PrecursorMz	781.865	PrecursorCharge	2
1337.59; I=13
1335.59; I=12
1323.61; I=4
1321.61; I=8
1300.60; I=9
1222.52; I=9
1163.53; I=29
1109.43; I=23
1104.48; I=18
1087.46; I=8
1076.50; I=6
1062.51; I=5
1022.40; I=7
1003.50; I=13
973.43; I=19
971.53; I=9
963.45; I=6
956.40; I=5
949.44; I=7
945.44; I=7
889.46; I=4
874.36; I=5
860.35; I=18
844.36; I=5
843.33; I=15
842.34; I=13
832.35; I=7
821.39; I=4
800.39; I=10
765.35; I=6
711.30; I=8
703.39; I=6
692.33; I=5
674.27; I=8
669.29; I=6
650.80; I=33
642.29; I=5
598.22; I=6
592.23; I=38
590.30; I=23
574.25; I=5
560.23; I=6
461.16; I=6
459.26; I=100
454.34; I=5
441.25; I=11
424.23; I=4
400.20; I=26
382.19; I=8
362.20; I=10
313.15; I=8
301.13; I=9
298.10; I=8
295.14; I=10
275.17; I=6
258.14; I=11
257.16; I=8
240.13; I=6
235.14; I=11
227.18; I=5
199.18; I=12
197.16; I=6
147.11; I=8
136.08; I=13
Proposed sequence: VYHC(cam)NWLMPSQK
How sure: confident, 99%
Formula: C70H103N19O18S2
Monoisotopic mass: 1561.7170 Da
Explained intensity: 68%
Species: Homo sapiens
Precursor neutral mass: 1561.715 Da
Residues whose order the peaks leave open: V1-Y2
Peak identities: y4 459.26; y10^2+ 650.80; y9 1163.53; b3 400.20; y5 590.30; b7 973.43; b6 860.35; b8 1104.48; b6-NH3 843.33; b6-H2O 842.34; y8 1003.50; Y immonium 136.08; y2-NH3 258.14; y4-H2O 441.25; a2 235.14; y3 362.20; internal PSQ-H2O 295.14; y10 1300.60; internal YH 301.13; internal PSQ 313.15; b5 674.27; b3-H2O 382.19; internal HC(cam) 298.10; y2-H2O 257.16; y1 147.11; b8-NH3 1087.46; a6 832.35; a7 945.44; y6 703.39; internal YHC(cam) 461.16; b4 560.23; internal HC(cam)NW 598.22; y2 275.17; internal C(cam)NWL 574.25; y10-NH3^2+ 642.29; b7-NH3 956.40; y7 889.46

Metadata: In terms of species, the sample is from Homo sapiens. Sample conditions: material: retinal pigment epithelium, organelle-enriched fraction; clinical group: early AMD (Minnesota Grading System stage 2). The protease here was trypsin. Run on Orbitrap Fusion Lumos.